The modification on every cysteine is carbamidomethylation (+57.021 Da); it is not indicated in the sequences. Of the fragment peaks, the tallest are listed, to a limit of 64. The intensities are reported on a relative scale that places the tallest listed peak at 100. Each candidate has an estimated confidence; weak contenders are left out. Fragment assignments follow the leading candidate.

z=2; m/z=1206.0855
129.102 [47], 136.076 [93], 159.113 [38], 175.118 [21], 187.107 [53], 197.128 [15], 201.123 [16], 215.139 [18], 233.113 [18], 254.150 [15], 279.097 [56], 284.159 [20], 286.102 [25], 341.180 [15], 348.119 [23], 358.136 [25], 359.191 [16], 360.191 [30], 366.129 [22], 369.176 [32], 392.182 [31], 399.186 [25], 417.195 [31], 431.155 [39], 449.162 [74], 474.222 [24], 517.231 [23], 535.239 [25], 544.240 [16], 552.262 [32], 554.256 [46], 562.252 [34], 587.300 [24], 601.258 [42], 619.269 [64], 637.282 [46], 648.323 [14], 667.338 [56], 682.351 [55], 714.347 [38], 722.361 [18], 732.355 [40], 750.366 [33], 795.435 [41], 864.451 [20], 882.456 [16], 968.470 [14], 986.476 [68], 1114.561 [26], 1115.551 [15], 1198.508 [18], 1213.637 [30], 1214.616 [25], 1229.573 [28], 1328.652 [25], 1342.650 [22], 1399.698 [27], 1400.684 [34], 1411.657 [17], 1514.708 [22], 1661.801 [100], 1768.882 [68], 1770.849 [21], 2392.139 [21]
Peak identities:
- y2 +VD, 233.113
- y10, 986.476
- y11 +K, 1114.561
- y12 +V, 1213.637
- y13 +D, 1328.652
- y14 +A, 1399.698
- y15 +D, 1514.708
- y16 +F, 1661.801
- b2 +YD, 279.097
- b3 +S, 366.129
- b6 +TLG, 637.282
- b7 +I, 750.366
- b11, 1198.508
- y10-H2O, 968.470
- y22-H2O(2+), 1115.551
- b3-H2O, 348.119
- b4-H2O, 449.162
- b5-H2O, 562.252
- b6-H2O, 619.269
- b7-H2O, 732.355
- int(SV-CO), 159.113
- int(SV), 187.107
- int(PV), 197.128
- int(IS), 201.123
- int(TL), 215.139
- int(PVG), 254.150
- int(GDNA), 358.136
- int(STLG), 359.191
- int(PVGD), 369.176
- int(DSTL), 417.195
- int(PVGDNA), 554.256
- immonium Y, 136.076
Peptide call: YDSTLGIFDADVKPVGDNAISVD, probability 0.99
Mods: none | Chemical formula: C106H163N25O39 | Calculated mass: 2410.1540 Da | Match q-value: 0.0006 | Source protein: Glyceraldehyde-3-phosphate dehydrogenase (LOC100846055, A0A0Q3GPX9) | Measured neutral mass: 2410.156 Da | Specificity: one end was not made by the enzyme

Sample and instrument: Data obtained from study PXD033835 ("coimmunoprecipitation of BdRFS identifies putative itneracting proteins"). The sample is from Brachypodium distachyon. Sample conditions: material: leaf; health: healthy; extract: co-immunoprecipitation eluate, in-gel trypsin digest. Peptides were produced with trypsin as the protease. The measurements were made on Q Exactive HF. Processing: isotope clusters collapsed and converted to charge 1; other peaks left as measured.